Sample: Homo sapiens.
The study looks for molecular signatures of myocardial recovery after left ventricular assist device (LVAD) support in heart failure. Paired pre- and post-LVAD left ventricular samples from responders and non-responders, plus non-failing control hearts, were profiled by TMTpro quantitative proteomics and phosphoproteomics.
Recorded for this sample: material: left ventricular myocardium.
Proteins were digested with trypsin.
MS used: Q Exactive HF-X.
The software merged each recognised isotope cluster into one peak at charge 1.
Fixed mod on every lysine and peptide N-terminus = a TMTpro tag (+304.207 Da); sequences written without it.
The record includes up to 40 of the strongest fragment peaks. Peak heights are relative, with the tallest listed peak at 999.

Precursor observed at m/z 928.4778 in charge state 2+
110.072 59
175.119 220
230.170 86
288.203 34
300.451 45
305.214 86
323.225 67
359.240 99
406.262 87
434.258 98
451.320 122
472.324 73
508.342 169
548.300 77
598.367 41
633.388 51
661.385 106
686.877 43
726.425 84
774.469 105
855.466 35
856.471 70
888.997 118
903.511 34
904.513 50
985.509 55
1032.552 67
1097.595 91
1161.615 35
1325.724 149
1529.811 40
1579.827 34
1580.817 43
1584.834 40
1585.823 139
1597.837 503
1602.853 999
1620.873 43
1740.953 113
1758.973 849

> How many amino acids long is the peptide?
13 residues.

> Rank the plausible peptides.
ENLLEEQGS(+79.97)IALR (firm, 99%)

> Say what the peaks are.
{"175.119": "y1", "661.385": "b3", "774.469": "b4", "359.240": "y3", "434.258": "b1", "1097.595": "y10-H3PO4", "406.262": "a1", "305.214": "tag ion", "726.425": "y7-H3PO4", "548.300": "b2", "472.324": "y4", "1032.552": "b6", "633.388": "a3", "598.367": "y6-H3PO4", "855.466": "y8-H3PO4", "903.511": "b5", "288.203": "y2"}

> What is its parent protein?
Spectrin alpha chain, non-erythrocytic 1 (SPTAN1, Q13813), residues 1033 to 1045.

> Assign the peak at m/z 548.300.
The peak at m/z 548.300 is the ion b2, which here means the first 2 residues (EN), charge 1+.

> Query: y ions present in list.
y1, y2, y3 and y4.

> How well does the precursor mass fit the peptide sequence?
m/z (calc) = 928.4779; error = -0.1 ppm.